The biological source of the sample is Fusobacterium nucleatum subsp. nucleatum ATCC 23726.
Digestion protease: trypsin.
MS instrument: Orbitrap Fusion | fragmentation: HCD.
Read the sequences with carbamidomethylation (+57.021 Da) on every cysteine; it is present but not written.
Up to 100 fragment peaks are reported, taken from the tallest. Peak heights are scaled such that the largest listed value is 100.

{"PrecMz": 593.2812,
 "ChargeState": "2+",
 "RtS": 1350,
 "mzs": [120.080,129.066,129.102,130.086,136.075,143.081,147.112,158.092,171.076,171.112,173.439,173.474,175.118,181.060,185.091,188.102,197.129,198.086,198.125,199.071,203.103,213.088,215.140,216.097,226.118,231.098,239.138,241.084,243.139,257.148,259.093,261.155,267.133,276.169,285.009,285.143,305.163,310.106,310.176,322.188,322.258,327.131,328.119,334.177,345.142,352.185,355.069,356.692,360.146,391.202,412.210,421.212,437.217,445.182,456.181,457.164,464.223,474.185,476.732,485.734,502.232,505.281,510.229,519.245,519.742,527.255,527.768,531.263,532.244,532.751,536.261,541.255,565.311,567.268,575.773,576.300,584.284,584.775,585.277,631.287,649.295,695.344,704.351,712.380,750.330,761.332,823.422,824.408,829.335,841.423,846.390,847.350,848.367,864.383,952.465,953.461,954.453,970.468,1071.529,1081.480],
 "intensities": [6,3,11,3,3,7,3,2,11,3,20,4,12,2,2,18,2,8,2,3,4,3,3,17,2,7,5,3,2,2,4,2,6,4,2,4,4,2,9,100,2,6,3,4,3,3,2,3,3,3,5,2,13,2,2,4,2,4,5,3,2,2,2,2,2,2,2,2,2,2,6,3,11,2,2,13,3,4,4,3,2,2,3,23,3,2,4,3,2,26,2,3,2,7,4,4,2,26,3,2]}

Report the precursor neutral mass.
Evaluating 2 × (m/z − 1.00728) gives 1184.548 Da.

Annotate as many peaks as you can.
* 175.118 = y1 +R
* 322.188 = y2 +F
* 437.217 = y3 +D
* 565.311 = y4 +K
* 712.380 = y5 +F
* 356.692 = y5++
* 841.423 = y6 +E
* 421.212 = y6++
* 970.468 = y7 +E
* 485.734 = y7++
* 536.261 = y8++ +T
* 216.097 = b2 +NT
* 345.142 = b3 +E
* 474.185 = b4 +E
* 864.383 = b7 +FKD
* 158.092 = y1-NH3
* 305.163 = y2-NH3
* 823.422 = y6-H2O
* 412.210 = y6-H2O++
* 952.465 = y7-H2O
* 476.732 = y7-H2O++
* 527.255 = y8-H2O++
* 198.086 = b2-H2O
* 199.071 = b2-NH3
* 327.131 = b3-H2O
* 328.119 = b3-NH3
* 457.164 = b4-NH3
* 847.350 = b7-NH3
* 188.102 = a2
* 584.284 = precursor-H2O++
* 584.775 = precursor-NH3++
* 203.103 = internal TE-CO
* 213.088 = internal TE-H2O
* 231.098 = internal TE
* 241.084 = internal EE-H2O
* 259.093 = internal EE
* 391.202 = internal FKD
* 120.080 = F immonium
* 585.277 = precursor-NH3++ iso1
* 953.461 = y7-H2O iso1

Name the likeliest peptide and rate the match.
NTEEFKDFR [confident, 99%]